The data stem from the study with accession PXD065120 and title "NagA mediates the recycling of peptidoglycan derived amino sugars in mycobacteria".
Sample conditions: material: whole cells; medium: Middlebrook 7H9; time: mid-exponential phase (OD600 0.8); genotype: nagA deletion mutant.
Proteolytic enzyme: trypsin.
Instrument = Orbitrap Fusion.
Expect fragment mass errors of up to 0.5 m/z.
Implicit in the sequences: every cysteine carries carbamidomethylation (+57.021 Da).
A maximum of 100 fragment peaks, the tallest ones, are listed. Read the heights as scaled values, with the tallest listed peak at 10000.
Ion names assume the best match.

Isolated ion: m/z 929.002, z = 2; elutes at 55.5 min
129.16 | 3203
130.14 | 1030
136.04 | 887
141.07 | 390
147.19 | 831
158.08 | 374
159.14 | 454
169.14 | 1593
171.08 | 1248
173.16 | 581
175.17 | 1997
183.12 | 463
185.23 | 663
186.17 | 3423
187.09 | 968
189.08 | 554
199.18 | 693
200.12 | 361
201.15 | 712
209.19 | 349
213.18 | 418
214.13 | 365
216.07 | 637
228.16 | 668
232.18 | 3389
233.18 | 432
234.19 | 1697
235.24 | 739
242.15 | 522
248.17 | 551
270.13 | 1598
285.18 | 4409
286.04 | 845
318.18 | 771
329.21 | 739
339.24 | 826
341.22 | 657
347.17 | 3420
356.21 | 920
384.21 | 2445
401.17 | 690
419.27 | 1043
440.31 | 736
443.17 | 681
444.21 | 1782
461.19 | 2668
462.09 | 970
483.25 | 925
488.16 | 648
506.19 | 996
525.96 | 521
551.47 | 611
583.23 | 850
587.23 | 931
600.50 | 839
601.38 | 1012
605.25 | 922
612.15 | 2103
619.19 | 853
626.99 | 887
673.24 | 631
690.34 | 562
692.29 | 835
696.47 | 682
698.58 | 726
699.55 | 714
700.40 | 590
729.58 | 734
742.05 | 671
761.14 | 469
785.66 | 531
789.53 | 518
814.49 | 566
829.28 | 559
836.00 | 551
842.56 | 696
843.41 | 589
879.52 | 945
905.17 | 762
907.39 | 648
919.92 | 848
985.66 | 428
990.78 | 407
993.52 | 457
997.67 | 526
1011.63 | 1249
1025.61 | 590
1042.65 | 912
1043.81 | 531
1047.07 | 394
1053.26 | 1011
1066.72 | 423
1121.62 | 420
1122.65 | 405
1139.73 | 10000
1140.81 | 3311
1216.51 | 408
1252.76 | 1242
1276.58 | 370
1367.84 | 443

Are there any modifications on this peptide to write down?
No reportable modification.

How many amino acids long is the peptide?
17 residues in total.

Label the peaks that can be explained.
147.19 is y(1)+ +K, 248.17 is y(2)+ +T, 347.17 is y(3)+ +V, 444.21 is y(4)+ +P, 600.50 is y(5)+ +R, 842.56 is y(7)+ +LE, 1042.65 is y(9)+ +IS, 1139.73 is y(10)+ +P, 1252.76 is y(11)+ +L, 626.99 is y(11)++, 1367.84 is y(12)+ +D, 836.00 is y(15)++ +TSD, 879.52 is y(16)++ +S, 187.09 is b(2)+ +VS, 605.25 is b(6)+, 129.16 is y(1)-H2O+, 329.21 is y(3)-H2O+, 1025.61 is y(9)-NH3+, 1121.62 is y(10)-H2O+, 169.14 is b(2)-H2O+, 270.13 is b(3)-H2O+, 587.23 is b(6)-H2O+, 159.14 is a(2)+, 690.34 is a(7)+, 919.92 is prec-H2O++, 1043.81 is y(9)+ isotope, 1140.81 is y(10)+ isotope

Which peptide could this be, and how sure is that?
  VSTSDDLPISLERPVTK [almost certain]

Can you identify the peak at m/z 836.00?
m/z: 836.00 | Ion: y(15)++ | Description: the last 15 residues (TSDDLPISLERPVTK), charge 2+